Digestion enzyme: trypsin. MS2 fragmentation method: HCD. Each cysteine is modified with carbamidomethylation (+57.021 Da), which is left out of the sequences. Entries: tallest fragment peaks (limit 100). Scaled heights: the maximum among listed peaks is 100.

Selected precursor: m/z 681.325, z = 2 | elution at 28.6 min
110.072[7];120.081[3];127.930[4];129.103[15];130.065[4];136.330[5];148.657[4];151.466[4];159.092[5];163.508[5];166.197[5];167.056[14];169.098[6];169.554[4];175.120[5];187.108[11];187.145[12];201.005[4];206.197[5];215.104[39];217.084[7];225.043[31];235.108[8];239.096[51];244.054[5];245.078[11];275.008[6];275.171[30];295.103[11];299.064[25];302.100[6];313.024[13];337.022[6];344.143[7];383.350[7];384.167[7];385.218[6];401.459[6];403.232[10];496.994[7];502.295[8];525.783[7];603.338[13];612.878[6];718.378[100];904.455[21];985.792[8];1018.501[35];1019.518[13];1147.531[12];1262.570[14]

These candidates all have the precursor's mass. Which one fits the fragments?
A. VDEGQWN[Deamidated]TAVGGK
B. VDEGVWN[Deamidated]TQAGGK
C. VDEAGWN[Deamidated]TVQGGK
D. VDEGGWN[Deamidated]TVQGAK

Choose D, VDEGGWN[Deamidated]TVQGAK.

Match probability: 0.99
What each peak is: y7 = 718.378, b2 = 215.104, y10 = 1018.501, y3 = 275.171, y8 = 904.455, y1-H2O = 129.103, y12 = 1262.570, y6 = 603.338, y11 = 1147.531, a2 = 187.108, DE internal = 245.078, y4 = 403.232, y5 = 502.295, b3 = 344.143, N[Deamidated]T internal = 217.084, DEG internal = 302.100, y4-H2O = 385.218, W immonium = 159.092